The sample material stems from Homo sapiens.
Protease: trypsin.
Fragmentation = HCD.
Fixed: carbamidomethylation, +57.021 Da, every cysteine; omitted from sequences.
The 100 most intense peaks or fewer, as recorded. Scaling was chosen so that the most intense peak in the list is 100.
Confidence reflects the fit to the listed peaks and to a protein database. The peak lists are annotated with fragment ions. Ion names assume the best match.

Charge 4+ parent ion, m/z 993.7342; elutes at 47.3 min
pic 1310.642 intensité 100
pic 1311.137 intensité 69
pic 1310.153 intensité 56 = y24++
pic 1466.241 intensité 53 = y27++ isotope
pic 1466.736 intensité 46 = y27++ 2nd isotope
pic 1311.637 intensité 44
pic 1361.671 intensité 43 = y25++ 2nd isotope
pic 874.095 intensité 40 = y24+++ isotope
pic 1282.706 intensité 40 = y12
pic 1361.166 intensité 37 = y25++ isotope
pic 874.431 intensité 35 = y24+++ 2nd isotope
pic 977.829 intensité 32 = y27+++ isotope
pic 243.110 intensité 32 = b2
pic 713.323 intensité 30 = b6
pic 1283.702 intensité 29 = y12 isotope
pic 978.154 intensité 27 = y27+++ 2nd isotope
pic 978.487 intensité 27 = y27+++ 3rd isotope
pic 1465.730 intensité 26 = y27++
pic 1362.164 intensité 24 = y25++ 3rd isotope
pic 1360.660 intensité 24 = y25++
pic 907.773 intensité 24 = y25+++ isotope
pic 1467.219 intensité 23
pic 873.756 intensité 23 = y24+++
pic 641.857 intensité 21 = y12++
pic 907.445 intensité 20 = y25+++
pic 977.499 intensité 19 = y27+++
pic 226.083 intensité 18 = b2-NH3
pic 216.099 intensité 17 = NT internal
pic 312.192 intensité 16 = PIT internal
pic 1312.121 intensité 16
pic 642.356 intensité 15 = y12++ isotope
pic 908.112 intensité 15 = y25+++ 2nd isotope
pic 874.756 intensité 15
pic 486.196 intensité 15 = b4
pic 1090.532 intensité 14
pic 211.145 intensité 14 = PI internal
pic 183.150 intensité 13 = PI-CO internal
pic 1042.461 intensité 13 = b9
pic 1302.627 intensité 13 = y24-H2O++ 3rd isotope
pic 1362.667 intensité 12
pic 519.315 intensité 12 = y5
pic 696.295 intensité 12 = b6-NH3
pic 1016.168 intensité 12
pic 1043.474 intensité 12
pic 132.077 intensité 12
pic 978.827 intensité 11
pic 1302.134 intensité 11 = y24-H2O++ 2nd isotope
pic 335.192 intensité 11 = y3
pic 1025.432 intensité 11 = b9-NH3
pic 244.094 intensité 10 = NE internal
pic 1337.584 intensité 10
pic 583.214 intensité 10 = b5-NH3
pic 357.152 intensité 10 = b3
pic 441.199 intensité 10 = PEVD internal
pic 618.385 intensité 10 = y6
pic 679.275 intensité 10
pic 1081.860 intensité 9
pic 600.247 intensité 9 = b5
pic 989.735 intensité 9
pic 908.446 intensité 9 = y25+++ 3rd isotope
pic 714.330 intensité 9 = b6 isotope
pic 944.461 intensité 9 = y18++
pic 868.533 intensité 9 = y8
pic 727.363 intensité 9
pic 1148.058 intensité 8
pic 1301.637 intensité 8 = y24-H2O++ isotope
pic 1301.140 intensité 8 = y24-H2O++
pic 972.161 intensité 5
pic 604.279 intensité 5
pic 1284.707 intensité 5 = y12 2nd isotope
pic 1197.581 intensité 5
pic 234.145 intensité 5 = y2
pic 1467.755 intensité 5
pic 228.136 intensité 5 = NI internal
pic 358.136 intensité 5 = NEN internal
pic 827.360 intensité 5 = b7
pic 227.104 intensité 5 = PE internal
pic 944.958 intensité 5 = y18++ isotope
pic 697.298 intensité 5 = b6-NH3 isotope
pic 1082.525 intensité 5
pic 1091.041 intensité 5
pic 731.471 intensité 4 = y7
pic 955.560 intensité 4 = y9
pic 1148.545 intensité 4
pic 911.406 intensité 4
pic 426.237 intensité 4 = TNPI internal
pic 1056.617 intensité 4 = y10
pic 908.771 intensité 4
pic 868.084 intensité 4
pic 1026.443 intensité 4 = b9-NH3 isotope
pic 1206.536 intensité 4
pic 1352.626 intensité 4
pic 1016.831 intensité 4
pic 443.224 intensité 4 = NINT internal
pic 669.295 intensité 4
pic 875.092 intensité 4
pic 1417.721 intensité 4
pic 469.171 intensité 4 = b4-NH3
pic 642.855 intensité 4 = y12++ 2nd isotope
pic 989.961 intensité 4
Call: NQNENINTNPITPEVDYKGNSTN[Deamidated]MPETSHIVALTSK - 0.85; or NQNENINTNPITPEVDYKGN[Deamidated]STNMPETSHIVALTSK - 0.15
Modified residues: deamidation on N23; Calculated monoisotopic mass: 3970.8855 Da; Precursor error: +5.6 ppm; Share of listed intensity explained: 70%; Bond coverage: 19 of 35; Protein: Protein EVI2A (EVI2A, P22794); Residues: 54-89; Precursor neutral mass: 3970.908 Da; Order not fixed by the main ion series: N1-Q2, T8-N9, P10-I11, P13-K18, G19-M24, P25-E26, A32-L33, S35-K36